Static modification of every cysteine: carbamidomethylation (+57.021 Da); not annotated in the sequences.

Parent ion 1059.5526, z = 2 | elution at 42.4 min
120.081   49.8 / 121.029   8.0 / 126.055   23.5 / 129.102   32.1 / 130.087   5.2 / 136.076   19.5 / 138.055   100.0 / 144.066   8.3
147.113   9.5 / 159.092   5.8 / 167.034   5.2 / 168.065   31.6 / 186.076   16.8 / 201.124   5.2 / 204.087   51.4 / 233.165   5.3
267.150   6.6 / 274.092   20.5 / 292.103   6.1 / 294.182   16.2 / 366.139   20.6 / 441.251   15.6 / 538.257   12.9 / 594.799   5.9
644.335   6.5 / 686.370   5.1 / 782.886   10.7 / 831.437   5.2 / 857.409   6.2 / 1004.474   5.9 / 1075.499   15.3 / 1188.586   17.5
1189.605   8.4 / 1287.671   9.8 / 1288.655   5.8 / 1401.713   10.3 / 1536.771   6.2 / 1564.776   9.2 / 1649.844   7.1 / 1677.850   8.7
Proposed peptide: ELDRDT[Formyl]VFALVNYIFFK - tentative, 60%
Observed mass: 2117.091 Da
Ions assigned:
147.113: y(1)
294.182: y(2)
441.251: y(3)
831.437: y(6)
857.409: b(7)
1004.474: b(8)
1075.499: b(9)
538.257: b(9)++
1188.586: b(10)
594.799: b(10)++
1287.671: b(11)
644.335: b(11)++
1401.713: b(12)
1564.776: b(13)
782.886: b(13)++
1677.850: b(14)
129.102: y(1)-H2O
130.087: y(1)-NH3
1536.771: a(13)
120.081: immonium F
136.076: immonium Y

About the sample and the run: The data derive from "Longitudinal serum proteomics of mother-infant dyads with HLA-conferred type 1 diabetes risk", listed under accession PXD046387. Origin (species): Homo sapiens. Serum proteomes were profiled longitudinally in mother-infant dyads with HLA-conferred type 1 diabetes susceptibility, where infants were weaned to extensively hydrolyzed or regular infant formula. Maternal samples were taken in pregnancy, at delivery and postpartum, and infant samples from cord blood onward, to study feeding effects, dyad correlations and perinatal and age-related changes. Conditions of this sample: material: cord blood serum; clinical group: HLA-conferred type 1 diabetes risk; time: birth. Proteolysis was carried out with trypsin. MS/MS on Q Exactive HF, fragmentation by HCD.